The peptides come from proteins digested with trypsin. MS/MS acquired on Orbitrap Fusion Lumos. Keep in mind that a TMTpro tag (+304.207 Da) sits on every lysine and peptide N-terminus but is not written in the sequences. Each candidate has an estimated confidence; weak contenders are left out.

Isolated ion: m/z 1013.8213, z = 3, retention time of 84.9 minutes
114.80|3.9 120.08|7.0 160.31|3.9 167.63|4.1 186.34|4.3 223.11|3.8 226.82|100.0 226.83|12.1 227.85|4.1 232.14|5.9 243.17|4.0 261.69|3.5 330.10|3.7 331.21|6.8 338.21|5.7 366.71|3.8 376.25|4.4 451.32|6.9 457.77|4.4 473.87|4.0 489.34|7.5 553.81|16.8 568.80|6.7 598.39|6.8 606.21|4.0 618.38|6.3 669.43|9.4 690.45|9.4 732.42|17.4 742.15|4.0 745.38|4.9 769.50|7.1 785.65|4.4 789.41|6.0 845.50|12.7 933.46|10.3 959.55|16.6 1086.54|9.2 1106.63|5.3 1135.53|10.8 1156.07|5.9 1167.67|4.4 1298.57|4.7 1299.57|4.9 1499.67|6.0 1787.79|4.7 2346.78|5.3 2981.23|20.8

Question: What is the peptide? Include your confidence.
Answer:
  ALEGGINFFDTANSYSDGSSEEIVGR (0.99)

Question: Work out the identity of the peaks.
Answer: 120.08 [immonium F], 232.14 [y2], 331.21 [y3], 376.25 [b1], 489.34 [b2], 618.38 [b3], 732.42 [b5], 789.41 [y7], 845.50 [b6], 933.46 [y9], 959.55 [b7], 1106.63 [b8], 1135.53 [y11], 1298.57 [y12], 1299.57 [y12 13C], 1499.67 [y14]

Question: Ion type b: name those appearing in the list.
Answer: b1, b2, b3, b5, b6, b7 and b8.

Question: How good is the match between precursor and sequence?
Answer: Calculated m/z: 1013.8216; error: -0.3 ppm.